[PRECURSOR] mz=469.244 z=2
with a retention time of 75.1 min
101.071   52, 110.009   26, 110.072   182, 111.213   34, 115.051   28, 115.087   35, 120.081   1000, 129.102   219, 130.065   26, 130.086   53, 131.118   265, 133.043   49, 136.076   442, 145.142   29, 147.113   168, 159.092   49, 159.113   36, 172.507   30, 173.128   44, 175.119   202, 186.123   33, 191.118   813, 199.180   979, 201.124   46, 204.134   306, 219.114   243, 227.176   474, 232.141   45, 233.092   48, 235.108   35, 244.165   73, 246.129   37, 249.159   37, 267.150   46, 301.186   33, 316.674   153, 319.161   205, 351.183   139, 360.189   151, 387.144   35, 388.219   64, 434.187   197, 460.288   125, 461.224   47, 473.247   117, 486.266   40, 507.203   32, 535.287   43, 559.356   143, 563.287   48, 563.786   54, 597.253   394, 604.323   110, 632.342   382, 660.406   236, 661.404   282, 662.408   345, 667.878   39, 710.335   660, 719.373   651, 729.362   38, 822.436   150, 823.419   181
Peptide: AFSPFSGPK 99%
Modified residues: none
Theoretical neutral mass: 936.4705 Da
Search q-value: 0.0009
Neutral mass: 936.473 Da
Assignments:
101.071   52 "unknown", 110.009   26 "unknown", 110.072   182 "unknown", 111.213   34 "unknown", 115.051   28 "unknown", 115.087   35 "unknown", 120.081   1000 "imm F", 129.102   219 "y1-H2O", 130.065   26 "unknown", 130.086   53 "y1-NH3", 131.118   265 "unknown", 133.043   49 "unknown", 136.076   442 "unknown", 145.142   29 "unknown", 147.113   168 "y1", 159.092   49 "unknown", 159.113   36 "unknown", 172.507   30 "unknown", 173.128   44 "unknown", 175.119   202 "unknown", 186.123   33 "unknown", 191.118   813 "a2", 199.180   979 "unknown", 201.124   46 "unknown", 204.134   306 "unknown", 219.114   243 "b2", 227.176   474 "unknown", 232.141   45 "unknown", 233.092   48 "unknown", 235.108   35 "unknown", 244.165   73 "y2", 246.129   37 "unknown", 249.159   37 "unknown", 267.150   46 "unknown", 301.186   33 "y3", 316.674   153 "y6++", 319.161   205 "unknown", 351.183   139 "y7-H2O++", 360.189   151 "y7++", 387.144   35 "unknown", 388.219   64 "y4", 434.187   197 "unknown", 460.288   125 "unknown", 461.224   47 "unknown", 473.247   117 "unknown", 486.266   40 "unknown", 507.203   32 "unknown", 535.287   43 "y5", 559.356   143 "unknown", 563.287   48 "unknown", 563.786   54 "unknown", 597.253   394 "unknown", 604.323   110 "unknown", 632.342   382 "y6", 660.406   236 "unknown", 661.404   282 "unknown", 662.408   345 "unknown", 667.878   39 "unknown", 710.335   660 "unknown", 719.373   651 "y7", 729.362   38 "unknown", 822.436   150 "unknown", 823.419   181 "unknown"

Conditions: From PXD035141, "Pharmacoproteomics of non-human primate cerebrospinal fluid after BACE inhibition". Sampled organism(s): Macaca mulatta. Experimental condition: material: cerebrospinal fluid. Proteolytic enzyme: trypsin. Instrument = Q Exactive; fragmentation = HCD.